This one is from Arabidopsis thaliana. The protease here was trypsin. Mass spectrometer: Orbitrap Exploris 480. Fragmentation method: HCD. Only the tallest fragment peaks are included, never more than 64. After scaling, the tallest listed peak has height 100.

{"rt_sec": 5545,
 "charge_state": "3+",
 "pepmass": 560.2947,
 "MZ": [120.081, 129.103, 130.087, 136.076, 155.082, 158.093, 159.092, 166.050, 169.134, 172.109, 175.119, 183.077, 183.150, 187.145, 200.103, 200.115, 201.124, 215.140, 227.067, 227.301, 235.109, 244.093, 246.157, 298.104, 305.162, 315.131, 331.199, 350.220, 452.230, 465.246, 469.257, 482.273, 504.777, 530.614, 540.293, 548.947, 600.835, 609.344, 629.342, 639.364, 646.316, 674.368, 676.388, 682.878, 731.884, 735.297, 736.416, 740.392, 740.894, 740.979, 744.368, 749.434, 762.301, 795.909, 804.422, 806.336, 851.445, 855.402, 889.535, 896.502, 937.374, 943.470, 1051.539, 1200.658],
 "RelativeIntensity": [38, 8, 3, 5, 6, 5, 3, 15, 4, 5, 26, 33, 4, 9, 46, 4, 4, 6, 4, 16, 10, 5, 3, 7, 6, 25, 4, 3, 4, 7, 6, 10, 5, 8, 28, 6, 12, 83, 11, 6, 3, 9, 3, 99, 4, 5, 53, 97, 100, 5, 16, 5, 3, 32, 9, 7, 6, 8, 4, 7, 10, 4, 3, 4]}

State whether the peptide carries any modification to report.
Nope.

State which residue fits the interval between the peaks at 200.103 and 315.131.
Here the gap is 115.028, a match for aspartate (D) with its residue mass of 115.027.

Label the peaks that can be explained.
- y12++ M+1, 740.894
- y11++, 682.878
- y12++, 740.392
- y10++, 609.344
- y6, 736.416
- b2, 200.103
- imm. F, 120.081
- b2-NH3, 183.077
- y13-NH3++, 795.909
- y4, 540.293
- y1, 175.119
- b3, 315.131
- b13-NH3++, 744.368
- y10-NH3++, 600.835
- internal PLRD, 482.273
- y13++, 804.422
- y11-NH3++, 674.368
- b3-NH3, 298.104
- y3, 469.257
- y2-NH3, 305.162
- y5, 639.364
- y7, 851.445
- a2, 172.109
- internal QD, 244.093
- y1-NH3, 158.093
- y12-NH3++, 731.884
- y10-NH3, 1200.658
- b8, 943.470
- y3-NH3, 452.230

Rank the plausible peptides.
- AQDFPLRDPVAFFR [99%]

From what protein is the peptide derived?
DnaJ homolog subfamily C GRV2 (GRV2, F4IVL6), residues 1004 to 1017; number of other genes with the same peptide: 4.

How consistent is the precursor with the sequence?
With a calculated m/z of 560.2949, the error comes to -0.3 ppm.

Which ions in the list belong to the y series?
y1, y3, y4, y5, y6, y7, y10, y11, y12 and y13.

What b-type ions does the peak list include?
b2, b3 and b8.